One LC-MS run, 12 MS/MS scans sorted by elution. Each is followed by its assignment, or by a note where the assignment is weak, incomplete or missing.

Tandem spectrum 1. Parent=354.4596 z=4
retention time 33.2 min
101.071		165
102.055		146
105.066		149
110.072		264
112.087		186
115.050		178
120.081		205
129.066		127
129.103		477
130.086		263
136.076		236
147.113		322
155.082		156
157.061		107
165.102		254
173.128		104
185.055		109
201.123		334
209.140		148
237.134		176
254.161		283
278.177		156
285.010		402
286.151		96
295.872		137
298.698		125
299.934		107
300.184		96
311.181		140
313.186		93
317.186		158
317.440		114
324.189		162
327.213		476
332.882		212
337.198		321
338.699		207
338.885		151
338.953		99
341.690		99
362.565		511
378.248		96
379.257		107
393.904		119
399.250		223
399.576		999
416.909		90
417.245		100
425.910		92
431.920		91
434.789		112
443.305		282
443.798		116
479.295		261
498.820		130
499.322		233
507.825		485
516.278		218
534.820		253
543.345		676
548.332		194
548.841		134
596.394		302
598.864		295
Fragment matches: 147.113 y1, 443.305 y7^2+, 295.872 y7^3+, 507.825 y8^2+, 338.885 y8^3+, 543.345 y9^2+, 362.565 y9^3+, 129.103 y1-H2O, 130.086 y1-NH3, 378.248 y6-NH3^2+, 434.789 y7-NH3^2+, 498.820 y8-H2O^2+, 598.864 y10-NH3^2+, 185.055 b2-NH3, 101.071 Q immonium, 102.055 E immonium, 112.087 R-NH3 immonium
First choice: NSQAEISRRILK
Match confidence: 90%
Modifications: none
Elemental formula: C59H107N21O19
Calculated mass: 1413.8052 Da

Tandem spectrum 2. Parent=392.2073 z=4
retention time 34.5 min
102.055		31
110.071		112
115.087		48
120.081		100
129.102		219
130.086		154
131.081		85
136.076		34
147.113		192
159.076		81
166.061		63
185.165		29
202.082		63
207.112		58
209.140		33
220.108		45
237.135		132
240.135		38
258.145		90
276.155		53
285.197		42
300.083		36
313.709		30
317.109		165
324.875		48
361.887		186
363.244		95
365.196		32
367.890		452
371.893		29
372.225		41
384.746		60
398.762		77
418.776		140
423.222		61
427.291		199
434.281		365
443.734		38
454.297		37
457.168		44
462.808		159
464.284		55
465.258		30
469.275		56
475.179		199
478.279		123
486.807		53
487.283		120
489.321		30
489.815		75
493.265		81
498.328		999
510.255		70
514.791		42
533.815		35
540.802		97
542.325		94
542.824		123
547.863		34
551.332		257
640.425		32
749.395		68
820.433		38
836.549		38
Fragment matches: 147.113 y1, 276.155 y2, 423.222 y3, 510.255 y4, 237.135 b2, 493.265 b9^2+, 129.102 y1-H2O, 130.086 y1-NH3, 258.145 y2-H2O, 209.140 a2, 102.055 E immonium, 110.071 H immonium, 120.081 F immonium, 136.076 Y immonium
First choice: VHGLYRTTGASFEK
Match confidence: 90%
Modifications: none
Elemental formula: C70H108N20O21
Calculated mass: 1564.7998 Da

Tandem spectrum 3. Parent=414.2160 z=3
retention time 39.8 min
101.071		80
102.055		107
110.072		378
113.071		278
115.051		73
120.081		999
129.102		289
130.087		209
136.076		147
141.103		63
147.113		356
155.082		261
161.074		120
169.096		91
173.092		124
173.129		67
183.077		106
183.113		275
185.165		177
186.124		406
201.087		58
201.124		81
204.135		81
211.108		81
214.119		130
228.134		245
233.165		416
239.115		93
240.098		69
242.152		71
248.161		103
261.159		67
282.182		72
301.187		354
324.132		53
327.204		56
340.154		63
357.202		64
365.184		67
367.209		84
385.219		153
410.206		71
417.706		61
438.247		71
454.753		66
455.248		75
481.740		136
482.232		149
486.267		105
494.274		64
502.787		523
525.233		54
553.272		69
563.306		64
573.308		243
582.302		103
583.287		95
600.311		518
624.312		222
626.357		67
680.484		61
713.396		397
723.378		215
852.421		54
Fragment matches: 147.113 y1, 204.135 y2, 301.187 y3, 438.247 y4, 553.272 y5, 624.312 y6, 723.378 y7, 852.421 y8, 261.159 b2, 129.102 y1-H2O, 130.087 y1-NH3, 186.124 y2-H2O, 417.706 y8-H2O^2+, 481.740 y9-H2O^2+, 482.232 y9-NH3^2+, 233.165 a2, 155.082 int PG, 242.152 int LQ, 324.132 int ADH, 101.071 Q immonium, 102.055 E immonium, 110.072 H immonium, 120.081 F immonium
First choice: FLQEVADHPGK
Match confidence: 99%
Modifications: none
Elemental formula: C56H85N15O17
Calculated mass: 1239.6248 Da
Apparently also in the isolation window: EALNVINTHTK/3 at m/z 413.90, with 201.087 b2, 248.161 y2, 385.219 y3, 486.267 y4, 600.311 y5, 713.396 y6

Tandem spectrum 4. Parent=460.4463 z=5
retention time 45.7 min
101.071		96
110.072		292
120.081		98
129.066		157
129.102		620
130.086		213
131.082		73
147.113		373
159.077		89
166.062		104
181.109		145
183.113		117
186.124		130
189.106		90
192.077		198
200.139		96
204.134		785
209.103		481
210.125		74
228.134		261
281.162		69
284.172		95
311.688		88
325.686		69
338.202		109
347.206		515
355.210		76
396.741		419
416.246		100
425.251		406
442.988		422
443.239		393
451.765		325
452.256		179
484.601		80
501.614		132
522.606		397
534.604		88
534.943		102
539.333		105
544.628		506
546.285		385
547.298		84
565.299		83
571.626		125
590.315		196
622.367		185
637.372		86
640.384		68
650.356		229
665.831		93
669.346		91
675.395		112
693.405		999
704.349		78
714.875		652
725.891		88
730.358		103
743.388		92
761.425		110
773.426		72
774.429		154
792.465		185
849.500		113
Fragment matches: 147.113 y1, 665.831 y10^2+, 730.358 y11^2+, 228.134 b2, 129.102 y1-H2O, 130.086 y1-NH3, 210.125 b2-H2O, 452.256 b5-NH3, 101.071 a1, 200.139 a2, 110.072 H immonium
First choice: QVIAGVGTLEQEHAQYRRDK
Match confidence: 60%
Other contenders: something unlisted, probability 40%

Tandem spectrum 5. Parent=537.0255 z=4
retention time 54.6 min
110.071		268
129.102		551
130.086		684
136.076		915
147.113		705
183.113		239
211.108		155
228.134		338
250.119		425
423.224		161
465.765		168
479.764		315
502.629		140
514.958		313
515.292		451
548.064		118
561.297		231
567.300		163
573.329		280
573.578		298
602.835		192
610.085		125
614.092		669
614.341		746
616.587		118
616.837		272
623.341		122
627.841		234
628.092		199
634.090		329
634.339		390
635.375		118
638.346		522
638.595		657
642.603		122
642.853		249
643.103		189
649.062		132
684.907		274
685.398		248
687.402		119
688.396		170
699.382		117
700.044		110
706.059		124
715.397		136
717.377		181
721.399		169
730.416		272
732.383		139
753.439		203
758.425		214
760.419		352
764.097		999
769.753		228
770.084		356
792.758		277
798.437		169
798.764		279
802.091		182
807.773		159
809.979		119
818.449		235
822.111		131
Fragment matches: 147.113 y1, 423.224 b7^2+, 479.764 b8^2+, 561.297 b9^2+, 129.102 y1-H2O, 130.086 y1-NH3, 136.076 Y immonium
First choice: RPRSAYNIYVSESFQEAK
Match confidence: 60%
Other contenders: something unlisted, probability 40%

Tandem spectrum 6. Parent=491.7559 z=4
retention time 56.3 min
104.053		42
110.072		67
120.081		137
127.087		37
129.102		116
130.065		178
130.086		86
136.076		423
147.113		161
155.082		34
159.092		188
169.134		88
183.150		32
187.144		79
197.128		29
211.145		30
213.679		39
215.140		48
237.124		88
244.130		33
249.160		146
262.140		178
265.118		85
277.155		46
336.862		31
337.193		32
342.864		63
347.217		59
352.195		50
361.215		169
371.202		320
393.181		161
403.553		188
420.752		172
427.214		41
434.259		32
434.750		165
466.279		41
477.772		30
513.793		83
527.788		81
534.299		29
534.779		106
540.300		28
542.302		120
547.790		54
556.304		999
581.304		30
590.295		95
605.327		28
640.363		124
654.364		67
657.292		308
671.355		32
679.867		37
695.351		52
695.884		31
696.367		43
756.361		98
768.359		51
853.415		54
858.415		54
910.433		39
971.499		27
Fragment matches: 147.113 y1, 262.140 y2, 393.181 y3, 657.292 y5, 756.361 y6, 853.415 y7, 427.214 y7^2+, 910.433 y8, 361.215 b6^2+, 434.750 b7^2+, 527.788 b8^2+, 352.195 b8^3+, 556.304 b9^2+, 371.202 b9^3+, 403.553 b10^3+, 654.364 b11^2+, 129.102 y1-H2O, 130.086 y1-NH3, 244.130 y2-H2O, 127.087 b2-NH3^2+, 547.790 b9-NH3^2+, 695.884 b12-H2O^2+, 696.367 b12-NH3^2+, 155.082 int GP, 169.134 int PV-CO, 197.128 int PV, 237.124 int TY-CO, 265.118 int TY, 104.053 M immonium, 110.072 H immonium, 120.081 F immonium, 136.076 Y immonium, 159.092 W immonium
First choice: RIRTGHFWGPVTYMDK
Match confidence: 99%
Modifications: none
Elemental formula: C90H134N26O22S
Calculated mass: 1962.9887 Da
Apparently also in the isolation window: YLEPLYNDYRK/3 at m/z 491.92, with 277.155 b2, 466.279 y3, 581.304 y4, 695.351 y5, 858.415 y6, 971.499 y7

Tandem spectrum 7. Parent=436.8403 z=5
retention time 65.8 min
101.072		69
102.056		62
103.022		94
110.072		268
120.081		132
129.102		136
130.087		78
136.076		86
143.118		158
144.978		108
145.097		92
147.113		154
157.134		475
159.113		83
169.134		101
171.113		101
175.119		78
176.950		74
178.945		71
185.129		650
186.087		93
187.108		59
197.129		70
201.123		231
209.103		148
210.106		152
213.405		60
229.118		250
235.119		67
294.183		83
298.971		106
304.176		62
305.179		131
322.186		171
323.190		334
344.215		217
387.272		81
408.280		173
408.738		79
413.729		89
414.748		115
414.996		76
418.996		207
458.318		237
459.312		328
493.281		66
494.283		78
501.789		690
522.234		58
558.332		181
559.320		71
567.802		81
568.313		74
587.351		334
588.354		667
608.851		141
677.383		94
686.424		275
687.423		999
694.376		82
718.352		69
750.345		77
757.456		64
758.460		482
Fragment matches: 147.113 y1, 588.354 y4, 408.738 y6^2+, 501.789 y8^2+, 558.332 y9^2+, 608.851 y10^2+, 229.118 b2, 750.345 b7, 129.102 y1-H2O, 130.087 y1-NH3, 493.281 y8-NH3^2+, 201.123 a2, 522.234 int PHTGE, 102.056 E immonium, 110.072 H immonium
First choice: LDPHTGELTTLSVLDRERK
Match confidence: 90%
Modifications: none
Elemental formula: C93H158N28O32
Calculated mass: 2179.1597 Da

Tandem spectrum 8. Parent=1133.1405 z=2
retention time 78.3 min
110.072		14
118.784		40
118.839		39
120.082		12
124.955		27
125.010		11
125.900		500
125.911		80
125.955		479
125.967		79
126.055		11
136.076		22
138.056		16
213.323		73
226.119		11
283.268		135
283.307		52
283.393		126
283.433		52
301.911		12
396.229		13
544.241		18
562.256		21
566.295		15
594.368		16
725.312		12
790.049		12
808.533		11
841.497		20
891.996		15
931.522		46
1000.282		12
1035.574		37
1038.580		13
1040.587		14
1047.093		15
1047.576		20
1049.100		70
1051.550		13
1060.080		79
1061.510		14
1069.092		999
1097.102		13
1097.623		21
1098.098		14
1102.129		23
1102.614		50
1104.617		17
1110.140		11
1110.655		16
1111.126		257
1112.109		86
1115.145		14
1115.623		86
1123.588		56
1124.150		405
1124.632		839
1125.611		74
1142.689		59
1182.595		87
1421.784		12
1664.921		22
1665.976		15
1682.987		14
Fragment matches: 1142.689 y11, 841.497 y16^2+, 891.996 y17^2+, 1049.100 y20^2+, 1097.623 y21^2+, 396.229 b4, 1123.588 b11, 1421.784 b14, 931.522 b18^2+, 1060.080 b21^2+, 1664.921 y16-NH3, 1040.587 y20-NH3^2+, 566.295 b6-H2O, 1124.150 precursor-H2O^2+, 1124.632 precursor-NH3^2+
First choice: APQVSTPTLVEAARNLGRVGTK
Match confidence: 90%
Modifications: none
Elemental formula: C97H169N31O31
Calculated mass: 2264.2601 Da

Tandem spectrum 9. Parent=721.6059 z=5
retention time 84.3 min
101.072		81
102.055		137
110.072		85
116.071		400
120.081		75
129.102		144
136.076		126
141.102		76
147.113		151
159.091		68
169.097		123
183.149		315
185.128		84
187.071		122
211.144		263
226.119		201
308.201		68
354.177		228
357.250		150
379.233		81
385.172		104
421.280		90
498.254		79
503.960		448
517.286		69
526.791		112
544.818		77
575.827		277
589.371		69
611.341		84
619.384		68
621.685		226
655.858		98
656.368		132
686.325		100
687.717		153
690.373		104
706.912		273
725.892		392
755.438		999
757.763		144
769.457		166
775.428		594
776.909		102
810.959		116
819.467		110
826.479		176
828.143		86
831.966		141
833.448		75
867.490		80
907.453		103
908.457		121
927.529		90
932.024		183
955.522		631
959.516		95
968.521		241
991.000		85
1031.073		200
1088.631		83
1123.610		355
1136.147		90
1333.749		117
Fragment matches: 147.113 y1, 357.250 y3, 1088.631 y11, 544.818 y11^2+, 706.912 y15^2+, 755.438 y16^2+, 503.960 y16^3+, 819.467 y17^2+, 932.024 y19^2+, 621.685 y19^3+, 1031.073 y21^2+, 687.717 y21^3+, 1136.147 y23^2+, 757.763 y23^3+, 656.368 b6, 769.457 b7, 826.479 b8, 955.522 b9, 526.791 b10^2+, 1123.610 b11, 1333.749 b13, 129.102 y1-H2O, 810.959 y17-NH3^2+, 927.529 a9, 141.102 int PA-CO, 169.097 int PA, 183.149 int PL-CO, 187.071 int EG, 211.144 int PL, 226.119 int PQ, 354.177 int PQQ, 379.233 int PAPL, 421.280 int PLPL, 589.371 int PAPLPL, 619.384 int PLPLPT, 101.072 Q immonium, 102.055 E immonium, 110.072 H immonium
First choice: RLLEGSLGEPAPLPLPTPQQPPAGVPHRAAGAAPLK
Match confidence: 90%
Modifications: none
Elemental formula: C163H267N47O45
Calculated mass: 3603.0049 Da

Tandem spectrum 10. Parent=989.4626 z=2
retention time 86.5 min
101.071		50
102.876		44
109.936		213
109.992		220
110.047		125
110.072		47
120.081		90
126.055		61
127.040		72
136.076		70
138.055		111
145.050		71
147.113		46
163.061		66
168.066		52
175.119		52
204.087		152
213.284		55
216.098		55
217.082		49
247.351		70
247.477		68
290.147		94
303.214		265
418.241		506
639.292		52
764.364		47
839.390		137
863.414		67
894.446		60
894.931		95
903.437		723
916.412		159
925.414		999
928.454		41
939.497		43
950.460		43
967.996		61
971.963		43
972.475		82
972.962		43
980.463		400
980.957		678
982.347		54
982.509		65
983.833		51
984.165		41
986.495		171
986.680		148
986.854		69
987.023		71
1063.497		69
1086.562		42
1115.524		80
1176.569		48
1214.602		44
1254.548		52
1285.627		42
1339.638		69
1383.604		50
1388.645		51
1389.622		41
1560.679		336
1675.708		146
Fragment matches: 147.113 y1, 303.214 y2, 418.241 y3, 863.414 y8, 1063.497 y10, 1176.569 y11, 1339.638 y12, 903.437 y15^2+, 639.292 b5, 1115.524 b9, 1214.602 b10, 1285.627 b11, 1388.645 b12, 1560.679 b14, 1675.708 b15, 916.412 b16^2+, 894.446 y15-H2O^2+, 894.931 y15-NH3^2+, 980.463 precursor-H2O^2+, 980.957 precursor-NH3^2+, 120.081 F immonium, 136.076 Y immonium
First choice: GDYFRYLAEVACGDDRK
Match confidence: 99%
Modifications: none
Elemental formula: C86H128N24O28S
Calculated mass: 1976.9051 Da

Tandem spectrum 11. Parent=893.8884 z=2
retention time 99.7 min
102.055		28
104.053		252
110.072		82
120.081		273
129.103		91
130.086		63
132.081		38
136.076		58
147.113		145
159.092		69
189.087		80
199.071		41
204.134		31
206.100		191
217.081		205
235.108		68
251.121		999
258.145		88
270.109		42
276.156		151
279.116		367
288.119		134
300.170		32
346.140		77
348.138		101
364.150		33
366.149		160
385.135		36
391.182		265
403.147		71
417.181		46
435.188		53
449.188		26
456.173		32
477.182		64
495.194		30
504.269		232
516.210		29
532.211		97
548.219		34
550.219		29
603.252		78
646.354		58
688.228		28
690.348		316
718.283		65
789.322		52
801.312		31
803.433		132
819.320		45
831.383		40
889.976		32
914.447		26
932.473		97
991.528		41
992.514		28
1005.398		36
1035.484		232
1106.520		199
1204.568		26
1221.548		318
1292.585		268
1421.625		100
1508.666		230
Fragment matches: 147.113 y1, 276.156 y2, 391.182 y3, 504.269 y4, 690.348 y5, 803.433 y6, 932.473 y7, 1035.484 y8, 1106.520 y9, 1221.548 y10, 1292.585 y11, 1421.625 y12, 1508.666 y13, 279.116 b2, 366.149 b3, 495.194 b4, 129.103 y1-H2O, 130.086 y1-NH3, 258.145 y2-H2O, 348.138 b3-H2O, 477.182 b4-H2O, 548.219 b5-H2O, 251.121 a2, 189.087 int SE-CO, 199.071 int SE-H2O, 217.081 int SE, 235.108 int FS, 270.109 int SEA-H2O, 288.119 int SEA, 300.170 int LW, 346.140 int FSE-H2O, 364.150 int FSE, 403.147 int SEAD, 417.181 int ACEL, 435.188 int FSEA, 102.055 E immonium, 104.053 M immonium, 120.081 F immonium, 159.092 W immonium
First choice: MFSEADACELWIDEK
Match confidence: 99%
Modifications: none
Elemental formula: C78H115N17O27S2
Calculated mass: 1785.7590 Da

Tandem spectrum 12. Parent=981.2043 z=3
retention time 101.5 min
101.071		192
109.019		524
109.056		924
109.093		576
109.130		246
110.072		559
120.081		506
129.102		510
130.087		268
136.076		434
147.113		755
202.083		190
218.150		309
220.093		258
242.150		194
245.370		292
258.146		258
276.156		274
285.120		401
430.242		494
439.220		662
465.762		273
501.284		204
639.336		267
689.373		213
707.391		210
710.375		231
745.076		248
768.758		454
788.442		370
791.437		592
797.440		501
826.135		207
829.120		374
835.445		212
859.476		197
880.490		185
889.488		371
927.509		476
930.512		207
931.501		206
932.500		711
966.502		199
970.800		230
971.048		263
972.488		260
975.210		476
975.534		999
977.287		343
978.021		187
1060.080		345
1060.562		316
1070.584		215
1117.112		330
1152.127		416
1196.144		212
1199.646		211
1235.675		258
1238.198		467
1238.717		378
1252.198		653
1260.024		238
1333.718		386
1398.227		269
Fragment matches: 147.113 y1, 276.156 y2, 439.220 y3, 639.336 y5, 710.375 y6, 242.150 b2, 1070.584 b9, 1199.646 b10, 927.509 b16^2+, 1060.080 b18^2+, 1152.127 b20^2+, 1252.198 b22^2+, 1333.718 b23^2+, 1398.227 b24^2+, 129.102 y1-H2O, 130.087 y1-NH3, 258.146 y2-H2O, 975.210 precursor-H2O^3+, 975.534 precursor-NH3^3+, 101.071 Q immonium, 110.072 H immonium, 120.081 F immonium, 136.076 Y immonium
First choice: IQPRVISFEEQVASIRQHLASIYEK
Match confidence: 90%
Modifications: none
Elemental formula: C132H213N37O39
Calculated mass: 2940.5821 Da

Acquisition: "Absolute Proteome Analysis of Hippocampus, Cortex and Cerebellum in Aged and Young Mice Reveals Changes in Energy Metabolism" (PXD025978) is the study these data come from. The analysed material came from Mus musculus. Recorded for this sample: strain: C57BL/10J; extract: SDS lysate, MED FASP LysC and trypsin digest. Proteolysis: trypsin. The peptide ions were fragmented by HCD; the mass spectrometer was Q Exactive HF.